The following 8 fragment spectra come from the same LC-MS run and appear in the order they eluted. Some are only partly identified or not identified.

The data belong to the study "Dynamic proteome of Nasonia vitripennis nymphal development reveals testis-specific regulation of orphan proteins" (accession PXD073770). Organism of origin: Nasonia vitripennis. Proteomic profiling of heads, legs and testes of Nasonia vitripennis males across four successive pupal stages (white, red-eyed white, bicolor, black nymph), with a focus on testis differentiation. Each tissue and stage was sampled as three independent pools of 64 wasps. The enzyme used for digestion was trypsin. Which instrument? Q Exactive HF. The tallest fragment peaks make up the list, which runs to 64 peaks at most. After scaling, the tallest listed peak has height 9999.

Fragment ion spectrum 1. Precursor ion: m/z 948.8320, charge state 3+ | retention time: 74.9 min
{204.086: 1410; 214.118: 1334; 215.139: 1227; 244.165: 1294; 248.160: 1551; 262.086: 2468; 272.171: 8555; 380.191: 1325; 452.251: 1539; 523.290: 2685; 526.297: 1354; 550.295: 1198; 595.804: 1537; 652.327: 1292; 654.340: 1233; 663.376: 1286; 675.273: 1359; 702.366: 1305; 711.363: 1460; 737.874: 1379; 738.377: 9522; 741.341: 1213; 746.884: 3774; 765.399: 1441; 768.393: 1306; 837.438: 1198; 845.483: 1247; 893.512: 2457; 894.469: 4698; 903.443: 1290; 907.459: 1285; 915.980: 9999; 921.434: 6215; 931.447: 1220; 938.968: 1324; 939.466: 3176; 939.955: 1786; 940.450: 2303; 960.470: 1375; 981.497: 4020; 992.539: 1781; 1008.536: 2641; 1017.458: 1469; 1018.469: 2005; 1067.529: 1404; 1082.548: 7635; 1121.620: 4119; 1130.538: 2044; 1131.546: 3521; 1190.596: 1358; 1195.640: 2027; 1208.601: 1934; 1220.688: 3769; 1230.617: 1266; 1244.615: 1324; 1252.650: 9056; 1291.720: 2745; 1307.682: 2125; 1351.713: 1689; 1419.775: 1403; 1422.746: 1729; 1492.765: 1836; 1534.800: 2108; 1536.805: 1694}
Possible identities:
#1 ELHGLITVESEVNAVGITSGVPDEHIK picked at isotope +1	0.99
Peak assignments:
{204.086: 1410 unassigned; 214.118: 1334 internal VN; 215.139: 1227 a2; 244.165: 1294 unassigned; 248.160: 1551 unassigned; 262.086: 2468 unassigned; 272.171: 8555 unassigned; 380.191: 1325 b3; 452.251: 1539 unassigned; 523.290: 2685 unassigned; 526.297: 1354 y4; 550.295: 1198 b5; 595.804: 1537 b11-H2O²⁺; 652.327: 1292 unassigned; 654.340: 1233 b12²⁺; 663.376: 1286 b6; 675.273: 1359 unassigned; 702.366: 1305 b13-H2O²⁺; 711.363: 1460 b13²⁺; 737.874: 1379 b14-H2O²⁺; 738.377: 9522 y6; 741.341: 1213 unassigned; 746.884: 3774 b14²⁺; 765.399: 1441 unassigned; 768.393: 1306 unassigned; 837.438: 1198 y7; 845.483: 1247 b8-H2O; 893.512: 2457 unassigned; 894.469: 4698 y8; 903.443: 1290 unassigned; 907.459: 1285 unassigned; 915.980: 9999 unassigned; 921.434: 6215 unassigned; 931.447: 1220 unassigned; 938.968: 1324 unassigned; 939.466: 3176 unassigned; 939.955: 1786 unassigned; 940.450: 2303 unassigned; 960.470: 1375 unassigned; 981.497: 4020 y9; 992.539: 1781 b9; 1008.536: 2641 unassigned; 1017.458: 1469 unassigned; 1018.469: 2005 unassigned; 1067.529: 1404 unassigned; 1082.548: 7635 y10; 1121.620: 4119 unassigned; 1130.538: 2044 unassigned; 1131.546: 3521 unassigned; 1190.596: 1358 b11-H2O; 1195.640: 2027 y11; 1208.601: 1934 b11; 1220.688: 3769 unassigned; 1230.617: 1266 unassigned; 1244.615: 1324 unassigned; 1252.650: 9056 y12; 1291.720: 2745 unassigned; 1307.682: 2125 b12; 1351.713: 1689 y13; 1419.775: 1403 unassigned; 1422.746: 1729 y14; 1492.765: 1836 b14; 1534.800: 2108 unassigned; 1536.805: 1694 y15}

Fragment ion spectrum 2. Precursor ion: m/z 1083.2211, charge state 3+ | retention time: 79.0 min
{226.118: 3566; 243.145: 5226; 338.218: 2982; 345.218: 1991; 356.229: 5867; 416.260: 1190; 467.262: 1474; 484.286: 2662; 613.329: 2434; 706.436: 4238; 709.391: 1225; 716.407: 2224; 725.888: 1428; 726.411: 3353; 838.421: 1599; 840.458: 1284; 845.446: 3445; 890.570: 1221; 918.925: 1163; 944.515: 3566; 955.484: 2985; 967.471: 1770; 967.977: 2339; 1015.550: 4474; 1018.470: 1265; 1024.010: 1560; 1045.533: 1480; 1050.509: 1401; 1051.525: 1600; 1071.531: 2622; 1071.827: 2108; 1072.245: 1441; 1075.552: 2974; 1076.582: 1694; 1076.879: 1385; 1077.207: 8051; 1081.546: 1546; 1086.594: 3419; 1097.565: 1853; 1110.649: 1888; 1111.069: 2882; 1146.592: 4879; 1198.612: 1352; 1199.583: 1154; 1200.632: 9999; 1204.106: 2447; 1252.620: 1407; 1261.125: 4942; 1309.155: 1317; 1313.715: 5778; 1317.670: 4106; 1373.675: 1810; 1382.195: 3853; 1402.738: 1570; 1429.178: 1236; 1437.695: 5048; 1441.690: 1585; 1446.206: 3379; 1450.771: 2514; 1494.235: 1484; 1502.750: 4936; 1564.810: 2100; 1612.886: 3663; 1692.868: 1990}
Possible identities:
#1 NKLQELNDAATNEIQNHLNAAVENSVAGIR picked at isotope +1	0.99
Peak assignments:
{226.118: 3566 b2-NH3; 243.145: 5226 b2; 338.218: 2982 b3-H2O; 345.218: 1991 y3; 356.229: 5867 b3; 416.260: 1190 y4; 467.262: 1474 b4-NH3; 484.286: 2662 b4; 613.329: 2434 b5; 706.436: 4238 unassigned; 709.391: 1225 b6-NH3; 716.407: 2224 y7; 725.888: 1428 y14²⁺; 726.411: 3353 b6; 838.421: 1599 y16-NH3²⁺; 840.458: 1284 b7; 845.446: 3445 y8; 890.570: 1221 unassigned; 918.925: 1163 unassigned; 944.515: 3566 y9; 955.484: 2985 b8; 967.471: 1770 b17²⁺; 967.977: 2339 b17²⁺ iso1; 1015.550: 4474 y10; 1018.470: 1265 unassigned; 1024.010: 1560 b18²⁺; 1045.533: 1480 unassigned; 1050.509: 1401 unassigned; 1051.525: 1600 unassigned; 1071.531: 2622 unassigned; 1071.827: 2108 unassigned; 1072.245: 1441 unassigned; 1075.552: 2974 y20²⁺; 1076.582: 1694 unassigned; 1076.879: 1385 p-H2O³⁺; 1077.207: 8051 p-NH3³⁺; 1081.546: 1546 unassigned; 1086.594: 3419 y11; 1097.565: 1853 b10; 1110.649: 1888 unassigned; 1111.069: 2882 y21²⁺; 1146.592: 4879 y22²⁺; 1198.612: 1352 b11; 1199.583: 1154 unassigned; 1200.632: 9999 y12; 1204.106: 2447 y23²⁺; 1252.620: 1407 y24-NH3²⁺; 1261.125: 4942 y24²⁺; 1309.155: 1317 y25-NH3²⁺; 1313.715: 5778 y13; 1317.670: 4106 y25²⁺; 1373.675: 1810 y26-NH3²⁺; 1382.195: 3853 y26²⁺; 1402.738: 1570 unassigned; 1429.178: 1236 unassigned; 1437.695: 5048 y27-NH3²⁺; 1441.690: 1585 b13; 1446.206: 3379 y27²⁺; 1450.771: 2514 y14; 1494.235: 1484 y28-NH3²⁺; 1502.750: 4936 y28²⁺; 1564.810: 2100 y15; 1612.886: 3663 unassigned; 1692.868: 1990 y16}

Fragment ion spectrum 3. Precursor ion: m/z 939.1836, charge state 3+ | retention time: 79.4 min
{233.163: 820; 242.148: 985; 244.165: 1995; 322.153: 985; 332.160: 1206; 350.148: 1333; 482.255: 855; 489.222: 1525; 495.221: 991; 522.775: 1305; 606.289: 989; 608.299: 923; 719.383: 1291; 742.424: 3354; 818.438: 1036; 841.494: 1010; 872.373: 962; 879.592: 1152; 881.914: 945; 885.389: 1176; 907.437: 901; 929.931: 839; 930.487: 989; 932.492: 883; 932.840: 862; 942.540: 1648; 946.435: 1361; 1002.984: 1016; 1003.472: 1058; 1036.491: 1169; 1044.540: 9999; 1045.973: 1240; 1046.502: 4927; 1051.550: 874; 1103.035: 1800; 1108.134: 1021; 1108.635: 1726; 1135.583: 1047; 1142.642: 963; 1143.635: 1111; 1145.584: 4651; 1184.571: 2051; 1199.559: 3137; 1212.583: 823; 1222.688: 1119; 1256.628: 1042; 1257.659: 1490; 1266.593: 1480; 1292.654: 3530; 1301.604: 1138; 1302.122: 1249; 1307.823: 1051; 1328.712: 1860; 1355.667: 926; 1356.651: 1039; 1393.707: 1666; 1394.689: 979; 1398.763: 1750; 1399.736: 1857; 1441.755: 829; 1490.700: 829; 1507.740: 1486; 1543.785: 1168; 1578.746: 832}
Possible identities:
#1 KVKPSILIGASAAANTFTPEVLQEMAK picked at isotope +1	0.80
#2 KVKPSILIGASAAAN[Deamidated]TFTPEVLQEMAK	0.05
Peak assignments (first sequence):
{233.163: 820 unassigned; 242.148: 985 internal IGA; 244.165: 1995 unassigned; 322.153: 985 unassigned; 332.160: 1206 y3-NH3; 350.148: 1333 unassigned; 482.255: 855 unassigned; 489.222: 1525 unassigned; 495.221: 991 unassigned; 522.775: 1305 y9²⁺; 606.289: 989 y5; 608.299: 923 unassigned; 719.383: 1291 y6; 742.424: 3354 unassigned; 818.438: 1036 y7; 841.494: 1010 unassigned; 872.373: 962 unassigned; 879.592: 1152 b8; 881.914: 945 unassigned; 885.389: 1176 unassigned; 907.437: 901 unassigned; 929.931: 839 unassigned; 930.487: 989 unassigned; 932.492: 883 unassigned; 932.840: 862 p-H2O³⁺; 942.540: 1648 unassigned; 946.435: 1361 unassigned; 1002.984: 1016 unassigned; 1003.472: 1058 unassigned; 1036.491: 1169 unassigned; 1044.540: 9999 y9; 1045.973: 1240 unassigned; 1046.502: 4927 unassigned; 1051.550: 874 unassigned; 1103.035: 1800 unassigned; 1108.134: 1021 unassigned; 1108.635: 1726 unassigned; 1135.583: 1047 unassigned; 1142.642: 963 unassigned; 1143.635: 1111 unassigned; 1145.584: 4651 y10; 1184.571: 2051 unassigned; 1199.559: 3137 unassigned; 1212.583: 823 unassigned; 1222.688: 1119 unassigned; 1256.628: 1042 unassigned; 1257.659: 1490 unassigned; 1266.593: 1480 unassigned; 1292.654: 3530 y11; 1301.604: 1138 unassigned; 1302.122: 1249 unassigned; 1307.823: 1051 b14; 1328.712: 1860 unassigned; 1355.667: 926 unassigned; 1356.651: 1039 unassigned; 1393.707: 1666 y12; 1394.689: 979 unassigned; 1398.763: 1750 unassigned; 1399.736: 1857 unassigned; 1441.755: 829 unassigned; 1490.700: 829 y13-NH3; 1507.740: 1486 y13; 1543.785: 1168 unassigned; 1578.746: 832 unassigned}

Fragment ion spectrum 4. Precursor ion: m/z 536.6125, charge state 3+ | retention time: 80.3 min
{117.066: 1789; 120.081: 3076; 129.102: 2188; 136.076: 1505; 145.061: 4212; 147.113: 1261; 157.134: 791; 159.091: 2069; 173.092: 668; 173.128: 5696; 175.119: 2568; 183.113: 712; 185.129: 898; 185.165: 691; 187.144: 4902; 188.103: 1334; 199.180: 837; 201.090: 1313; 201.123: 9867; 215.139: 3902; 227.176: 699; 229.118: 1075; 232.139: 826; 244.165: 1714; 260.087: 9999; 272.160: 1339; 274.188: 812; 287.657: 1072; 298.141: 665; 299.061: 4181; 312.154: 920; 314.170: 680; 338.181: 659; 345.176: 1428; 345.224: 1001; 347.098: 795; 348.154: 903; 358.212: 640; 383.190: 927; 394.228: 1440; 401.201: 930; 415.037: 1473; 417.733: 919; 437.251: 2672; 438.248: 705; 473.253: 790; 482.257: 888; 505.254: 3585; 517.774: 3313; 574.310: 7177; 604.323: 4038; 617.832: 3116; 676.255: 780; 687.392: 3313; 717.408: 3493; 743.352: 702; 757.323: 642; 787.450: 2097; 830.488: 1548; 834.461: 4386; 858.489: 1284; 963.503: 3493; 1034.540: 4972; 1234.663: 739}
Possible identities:
#1 ETVAC[Carbamidomethyl]DVLLVC[Carbamidomethyl]IGR picked at isotope +3	0.99
Peak assignments:
{117.066: 1789 unassigned; 120.081: 3076 unassigned; 129.102: 2188 unassigned; 136.076: 1505 unassigned; 145.061: 4212 unassigned; 147.113: 1261 unassigned; 157.134: 791 unassigned; 159.091: 2069 unassigned; 173.092: 668 unassigned; 173.128: 5696 unassigned; 175.119: 2568 y1; 183.113: 712 unassigned; 185.129: 898 unassigned; 185.165: 691 unassigned; 187.144: 4902 unassigned; 188.103: 1334 unassigned; 199.180: 837 unassigned; 201.090: 1313 unassigned; 201.123: 9867 unassigned; 215.139: 3902 unassigned; 227.176: 699 unassigned; 229.118: 1075 unassigned; 232.139: 826 y2; 244.165: 1714 unassigned; 260.087: 9999 unassigned; 272.160: 1339 unassigned; 274.188: 812 unassigned; 287.657: 1072 unassigned; 298.141: 665 unassigned; 299.061: 4181 unassigned; 312.154: 920 b3-H2O; 314.170: 680 unassigned; 338.181: 659 unassigned; 345.176: 1428 unassigned; 345.224: 1001 y3; 347.098: 795 unassigned; 348.154: 903 unassigned; 358.212: 640 unassigned; 383.190: 927 b4-H2O; 394.228: 1440 unassigned; 401.201: 930 b4; 415.037: 1473 unassigned; 417.733: 919 unassigned; 437.251: 2672 unassigned; 438.248: 705 unassigned; 473.253: 790 unassigned; 482.257: 888 unassigned; 505.254: 3585 y4; 517.774: 3313 unassigned; 574.310: 7177 unassigned; 604.323: 4038 y5; 617.832: 3116 unassigned; 676.255: 780 b6; 687.392: 3313 unassigned; 717.408: 3493 y6; 743.352: 702 unassigned; 757.323: 642 b7-H2O; 787.450: 2097 unassigned; 830.488: 1548 y7; 834.461: 4386 unassigned; 858.489: 1284 unassigned; 963.503: 3493 unassigned; 1034.540: 4972 unassigned; 1234.663: 739 unassigned}
Likely interfering peptide: SGDISLAEFIHYVR [z=3] - b2 145.061, b3 260.087, y2 274.188, y3 437.251, y4 574.310, y5 687.392, y6 834.461, y7 963.503, y8 1034.540

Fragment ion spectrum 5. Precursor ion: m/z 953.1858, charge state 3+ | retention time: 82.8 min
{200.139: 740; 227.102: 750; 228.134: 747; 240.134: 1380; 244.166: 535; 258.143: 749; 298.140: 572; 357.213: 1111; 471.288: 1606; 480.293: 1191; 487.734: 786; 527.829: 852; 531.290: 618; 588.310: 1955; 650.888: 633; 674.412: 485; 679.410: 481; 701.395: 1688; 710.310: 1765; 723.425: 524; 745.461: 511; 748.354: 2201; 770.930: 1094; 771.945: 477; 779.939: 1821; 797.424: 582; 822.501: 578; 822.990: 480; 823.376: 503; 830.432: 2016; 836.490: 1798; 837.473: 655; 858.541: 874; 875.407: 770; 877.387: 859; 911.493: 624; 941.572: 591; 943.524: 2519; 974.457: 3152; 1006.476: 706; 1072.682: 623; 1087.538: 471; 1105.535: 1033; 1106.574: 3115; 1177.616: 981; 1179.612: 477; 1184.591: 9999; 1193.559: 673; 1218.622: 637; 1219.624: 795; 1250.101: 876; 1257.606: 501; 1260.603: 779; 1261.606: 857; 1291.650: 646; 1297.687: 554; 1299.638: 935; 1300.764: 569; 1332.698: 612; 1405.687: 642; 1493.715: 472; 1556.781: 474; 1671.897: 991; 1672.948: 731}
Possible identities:
#1 HRAPVIAITILDGSNIPLPEPFEAER picked at isotope +2	0.90
Peak assignments:
{200.139: 740 internal NI-CO; 227.102: 750 internal PE; 228.134: 747 internal NI; 240.134: 1380 unassigned; 244.166: 535 unassigned; 258.143: 749 unassigned; 298.140: 572 unassigned; 357.213: 1111 unassigned; 471.288: 1606 b9-H2O²⁺; 480.293: 1191 b9²⁺; 487.734: 786 y8²⁺; 527.829: 852 b10-H2O²⁺; 531.290: 618 unassigned; 588.310: 1955 unassigned; 650.888: 633 b12²⁺; 674.412: 485 b6; 679.410: 481 b13²⁺; 701.395: 1688 unassigned; 710.310: 1765 unassigned; 723.425: 524 unassigned; 745.461: 511 b7; 748.354: 2201 y6; 770.930: 1094 b15-H2O²⁺; 771.945: 477 unassigned; 779.939: 1821 b15²⁺; 797.424: 582 unassigned; 822.501: 578 unassigned; 822.990: 480 unassigned; 823.376: 503 unassigned; 830.432: 2016 unassigned; 836.490: 1798 b16²⁺; 837.473: 655 unassigned; 858.541: 874 b8; 875.407: 770 unassigned; 877.387: 859 unassigned; 911.493: 624 unassigned; 941.572: 591 b9-H2O; 943.524: 2519 unassigned; 974.457: 3152 y8; 1006.476: 706 unassigned; 1072.682: 623 b10; 1087.538: 471 y9; 1105.535: 1033 unassigned; 1106.574: 3115 unassigned; 1177.616: 981 unassigned; 1179.612: 477 unassigned; 1184.591: 9999 y10; 1193.559: 673 unassigned; 1218.622: 637 unassigned; 1219.624: 795 unassigned; 1250.101: 876 unassigned; 1257.606: 501 unassigned; 1260.603: 779 unassigned; 1261.606: 857 unassigned; 1291.650: 646 unassigned; 1297.687: 554 y11; 1299.638: 935 unassigned; 1300.764: 569 b12; 1332.698: 612 b25-NH3²⁺; 1405.687: 642 unassigned; 1493.715: 472 unassigned; 1556.781: 474 unassigned; 1671.897: 991 unassigned; 1672.948: 731 unassigned}

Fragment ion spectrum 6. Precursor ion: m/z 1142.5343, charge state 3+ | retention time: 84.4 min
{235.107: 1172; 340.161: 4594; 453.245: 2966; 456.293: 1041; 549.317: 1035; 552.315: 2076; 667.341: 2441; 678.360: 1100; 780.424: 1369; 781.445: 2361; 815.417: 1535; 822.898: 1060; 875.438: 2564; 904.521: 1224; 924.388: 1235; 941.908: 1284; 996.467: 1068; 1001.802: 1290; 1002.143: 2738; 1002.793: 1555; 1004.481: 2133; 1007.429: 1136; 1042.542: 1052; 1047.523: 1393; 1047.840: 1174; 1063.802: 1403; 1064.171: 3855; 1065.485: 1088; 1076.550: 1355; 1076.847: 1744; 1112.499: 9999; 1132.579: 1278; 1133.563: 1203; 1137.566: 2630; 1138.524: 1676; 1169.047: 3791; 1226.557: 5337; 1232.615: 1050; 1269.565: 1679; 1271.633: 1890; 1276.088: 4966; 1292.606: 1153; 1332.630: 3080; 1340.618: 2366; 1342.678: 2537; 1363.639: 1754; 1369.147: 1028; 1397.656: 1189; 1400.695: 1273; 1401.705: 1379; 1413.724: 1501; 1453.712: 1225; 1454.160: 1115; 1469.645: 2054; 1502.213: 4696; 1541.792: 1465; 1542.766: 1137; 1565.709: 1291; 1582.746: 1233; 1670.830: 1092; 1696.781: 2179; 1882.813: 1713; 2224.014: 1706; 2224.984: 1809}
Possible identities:
#1 AYWPNQLVDLPLMGMESDAC[Carbamidomethyl]KEGTTC[Carbamidomethyl]PLAR picked at isotope +2	0.85
#2 AYWPN[Deamidated]QLVDLPLMGMESDAC[Carbamidomethyl]KEGTTC[Carbamidomethyl]PLAR picked at isotope +1	0.10
Peak assignments (first sequence):
{235.107: 1172 b2; 340.161: 4594 internal PNQ; 453.245: 2966 internal PNQL; 456.293: 1041 y4; 549.317: 1035 unassigned; 552.315: 2076 internal PNQLV; 667.341: 2441 internal PNQLVD; 678.360: 1100 unassigned; 780.424: 1369 unassigned; 781.445: 2361 unassigned; 815.417: 1535 unassigned; 822.898: 1060 unassigned; 875.438: 2564 y8; 904.521: 1224 unassigned; 924.388: 1235 unassigned; 941.908: 1284 y17²⁺; 996.467: 1068 unassigned; 1001.802: 1290 y27³⁺; 1002.143: 2738 y27³⁺ iso1; 1002.793: 1555 unassigned; 1004.481: 2133 y9; 1007.429: 1136 y18²⁺; 1042.542: 1052 unassigned; 1047.523: 1393 unassigned; 1047.840: 1174 unassigned; 1063.802: 1403 unassigned; 1064.171: 3855 unassigned; 1065.485: 1088 unassigned; 1076.550: 1355 unassigned; 1076.847: 1744 unassigned; 1112.499: 9999 y20²⁺; 1132.579: 1278 y10; 1133.563: 1203 unassigned; 1137.566: 2630 unassigned; 1138.524: 1676 unassigned; 1169.047: 3791 y21²⁺; 1226.557: 5337 y22²⁺; 1232.615: 1050 unassigned; 1269.565: 1679 unassigned; 1271.633: 1890 unassigned; 1276.088: 4966 y23²⁺; 1292.606: 1153 y11; 1332.630: 3080 y24²⁺; 1340.618: 2366 unassigned; 1342.678: 2537 unassigned; 1363.639: 1754 y12; 1369.147: 1028 unassigned; 1397.656: 1189 unassigned; 1400.695: 1273 unassigned; 1401.705: 1379 unassigned; 1413.724: 1501 unassigned; 1453.712: 1225 unassigned; 1454.160: 1115 unassigned; 1469.645: 2054 unassigned; 1502.213: 4696 y27²⁺; 1541.792: 1465 b13; 1542.766: 1137 unassigned; 1565.709: 1291 y14; 1582.746: 1233 unassigned; 1670.830: 1092 unassigned; 1696.781: 2179 unassigned; 1882.813: 1713 y17; 2224.014: 1706 y20; 2224.984: 1809 unassigned}

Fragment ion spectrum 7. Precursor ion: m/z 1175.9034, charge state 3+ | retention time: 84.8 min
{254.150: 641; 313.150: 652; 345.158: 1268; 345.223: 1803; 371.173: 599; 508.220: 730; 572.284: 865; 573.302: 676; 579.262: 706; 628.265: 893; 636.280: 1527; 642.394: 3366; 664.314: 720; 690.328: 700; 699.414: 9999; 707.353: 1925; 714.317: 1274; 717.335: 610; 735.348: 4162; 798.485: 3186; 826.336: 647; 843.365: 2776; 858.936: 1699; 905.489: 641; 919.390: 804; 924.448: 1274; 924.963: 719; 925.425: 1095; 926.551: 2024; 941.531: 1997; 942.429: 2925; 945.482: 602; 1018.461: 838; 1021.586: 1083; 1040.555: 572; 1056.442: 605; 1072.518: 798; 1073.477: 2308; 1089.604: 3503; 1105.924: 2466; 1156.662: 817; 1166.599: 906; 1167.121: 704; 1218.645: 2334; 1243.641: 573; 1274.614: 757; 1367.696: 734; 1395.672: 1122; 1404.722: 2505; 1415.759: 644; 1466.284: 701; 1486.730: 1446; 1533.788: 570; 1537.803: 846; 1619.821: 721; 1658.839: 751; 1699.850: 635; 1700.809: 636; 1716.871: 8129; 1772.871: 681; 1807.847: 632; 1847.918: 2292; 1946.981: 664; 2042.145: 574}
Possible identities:
#1 AC[Carbamidomethyl]LYAGVPIC[Carbamidomethyl]GTNAEVMPSQWEYQVGPSLGIR picked at isotope +2	0.85
#2 AC[Carbamidomethyl]LYAGVPIC[Carbamidomethyl]GTN[Deamidated]AEVMPSQWEYQVGPSLGIR picked at isotope +1	0.15
Peak assignments (first sequence):
{254.150: 641 internal GVP; 313.150: 652 internal PSQ; 345.158: 1268 b3; 345.223: 1803 y3; 371.173: 599 internal PIC[Carbamidomethyl]; 508.220: 730 b4; 572.284: 865 unassigned; 573.302: 676 unassigned; 579.262: 706 b5; 628.265: 893 unassigned; 636.280: 1527 b6; 642.394: 3366 y6; 664.314: 720 unassigned; 690.328: 700 unassigned; 699.414: 9999 y7; 707.353: 1925 a7; 714.317: 1274 unassigned; 717.335: 610 b7-H2O; 735.348: 4162 b7; 798.485: 3186 y8; 826.336: 647 unassigned; 843.365: 2776 unassigned; 858.936: 1699 y15²⁺; 905.489: 641 unassigned; 919.390: 804 unassigned; 924.448: 1274 y16²⁺; 924.963: 719 unassigned; 925.425: 1095 unassigned; 926.551: 2024 y9; 941.531: 1997 unassigned; 942.429: 2925 unassigned; 945.482: 602 b9; 1018.461: 838 unassigned; 1021.586: 1083 unassigned; 1040.555: 572 unassigned; 1056.442: 605 unassigned; 1072.518: 798 unassigned; 1073.477: 2308 unassigned; 1089.604: 3503 y10; 1105.924: 2466 unassigned; 1156.662: 817 unassigned; 1166.599: 906 unassigned; 1167.121: 704 unassigned; 1218.645: 2334 y11; 1243.641: 573 unassigned; 1274.614: 757 unassigned; 1367.696: 734 unassigned; 1395.672: 1122 unassigned; 1404.722: 2505 y12; 1415.759: 644 unassigned; 1466.284: 701 unassigned; 1486.730: 1446 unassigned; 1533.788: 570 unassigned; 1537.803: 846 unassigned; 1619.821: 721 y14; 1658.839: 751 unassigned; 1699.850: 635 y15-NH3; 1700.809: 636 unassigned; 1716.871: 8129 y15; 1772.871: 681 unassigned; 1807.847: 632 unassigned; 1847.918: 2292 y16; 1946.981: 664 y17; 2042.145: 574 unassigned}

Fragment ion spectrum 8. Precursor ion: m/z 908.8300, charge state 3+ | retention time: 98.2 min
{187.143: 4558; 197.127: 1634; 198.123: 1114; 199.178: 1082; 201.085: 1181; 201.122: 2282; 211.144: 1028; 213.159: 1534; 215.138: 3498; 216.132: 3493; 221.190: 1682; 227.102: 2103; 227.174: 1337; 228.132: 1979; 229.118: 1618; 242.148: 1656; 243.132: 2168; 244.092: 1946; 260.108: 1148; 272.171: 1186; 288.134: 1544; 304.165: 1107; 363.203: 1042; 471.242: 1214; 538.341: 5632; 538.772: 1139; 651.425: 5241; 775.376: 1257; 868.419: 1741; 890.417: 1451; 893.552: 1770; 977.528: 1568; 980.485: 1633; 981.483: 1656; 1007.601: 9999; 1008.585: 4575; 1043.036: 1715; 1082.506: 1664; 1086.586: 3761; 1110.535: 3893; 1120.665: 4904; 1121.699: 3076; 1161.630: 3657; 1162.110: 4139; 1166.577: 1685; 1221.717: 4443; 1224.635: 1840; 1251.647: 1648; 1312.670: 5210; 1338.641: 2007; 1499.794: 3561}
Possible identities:
#1 SKFENYVLEIDYTINEIIHLLR picked at isotope +2	0.99
Peak assignments:
{187.143: 4558 unassigned; 197.127: 1634 unassigned; 198.123: 1114 b2-H2O; 199.178: 1082 unassigned; 201.085: 1181 unassigned; 201.122: 2282 unassigned; 211.144: 1028 unassigned; 213.159: 1534 unassigned; 215.138: 3498 unassigned; 216.132: 3493 b2; 221.190: 1682 unassigned; 227.102: 2103 unassigned; 227.174: 1337 unassigned; 228.132: 1979 unassigned; 229.118: 1618 unassigned; 242.148: 1656 unassigned; 243.132: 2168 unassigned; 244.092: 1946 unassigned; 260.108: 1148 unassigned; 272.171: 1186 unassigned; 288.134: 1544 unassigned; 304.165: 1107 unassigned; 363.203: 1042 b3; 471.242: 1214 internal LEID; 538.341: 5632 y4; 538.772: 1139 unassigned; 651.425: 5241 y5; 775.376: 1257 unassigned; 868.419: 1741 b7; 890.417: 1451 unassigned; 893.552: 1770 y7; 977.528: 1568 y16²⁺; 980.485: 1633 unassigned; 981.483: 1656 b8; 1007.601: 9999 y8; 1008.585: 4575 unassigned; 1043.036: 1715 unassigned; 1082.506: 1664 unassigned; 1086.586: 3761 unassigned; 1110.535: 3893 b9; 1120.665: 4904 y9; 1121.699: 3076 unassigned; 1161.630: 3657 unassigned; 1162.110: 4139 unassigned; 1166.577: 1685 unassigned; 1221.717: 4443 y10; 1224.635: 1840 unassigned; 1251.647: 1648 unassigned; 1312.670: 5210 unassigned; 1338.641: 2007 b11; 1499.794: 3561 y12}